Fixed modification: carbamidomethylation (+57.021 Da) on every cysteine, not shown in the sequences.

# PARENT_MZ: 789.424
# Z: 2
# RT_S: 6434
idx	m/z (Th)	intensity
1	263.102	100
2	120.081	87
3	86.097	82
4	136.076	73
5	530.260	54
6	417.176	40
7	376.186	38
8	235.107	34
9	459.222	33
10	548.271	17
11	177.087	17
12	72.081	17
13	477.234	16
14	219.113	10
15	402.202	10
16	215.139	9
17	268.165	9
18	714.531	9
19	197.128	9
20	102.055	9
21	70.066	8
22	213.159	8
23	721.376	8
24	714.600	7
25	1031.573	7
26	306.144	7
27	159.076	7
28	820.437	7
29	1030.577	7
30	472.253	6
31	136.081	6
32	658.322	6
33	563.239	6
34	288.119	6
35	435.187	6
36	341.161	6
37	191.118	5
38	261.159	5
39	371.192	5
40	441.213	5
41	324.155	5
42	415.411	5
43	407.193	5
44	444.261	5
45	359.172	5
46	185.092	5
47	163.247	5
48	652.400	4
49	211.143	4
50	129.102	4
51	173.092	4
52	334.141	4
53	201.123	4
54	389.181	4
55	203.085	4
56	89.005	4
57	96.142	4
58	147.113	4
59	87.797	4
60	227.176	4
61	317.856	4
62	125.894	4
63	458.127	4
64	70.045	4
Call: DFITAPIVGTTSLDK (confidence 0.99)
Molecular formula: C71H116N16O24
Cleavages seen: 7 of 14
Species: Cryptococcus neoformans
Assigned peaks:
ion	m/z
Imm-P	70.066
Imm-V	72.081
Imm-L/I	86.097
Imm-F	120.081
y1-H2O	129.102
y1	147.113
GT internal	159.076
TA internal	173.092
IT-H2O internal	197.128
SL internal	201.123
PI internal	211.143
IV internal	213.159
IT internal	215.139
a2	235.107
FI internal	261.159
b2	263.102
b3	376.186
b4-H2O	459.222
b4	477.234
b5-H2O	530.260
b5	548.271
y7	721.376
y8	820.437
y10	1030.577
y10 isotope	1031.573

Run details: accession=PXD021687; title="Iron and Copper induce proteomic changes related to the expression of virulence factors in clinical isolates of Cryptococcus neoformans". Species of origin: Cryptococcus neoformans VNI. The study asks how combined iron and copper exposure changes the cytoplasmic proteome of two clinical isolates of Cryptococcus neoformans var. grubii VNI with high and low pathogenicity. Each isolate was grown in minimal medium with or without 50 µM iron plus 500 µM copper, in four biological replicates, and the conditions were compared by label-free quantitative proteomics. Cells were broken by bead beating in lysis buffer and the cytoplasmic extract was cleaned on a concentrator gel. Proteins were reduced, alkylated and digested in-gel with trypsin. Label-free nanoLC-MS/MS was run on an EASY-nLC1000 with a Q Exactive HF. Recorded for this sample: strain: clinical isolate 2807 (VNI); material: cytoplasmic protein extract of yeast cells; medium: minimal medium. Digestion protease: trypsin. Source instrument: Q Exactive HF.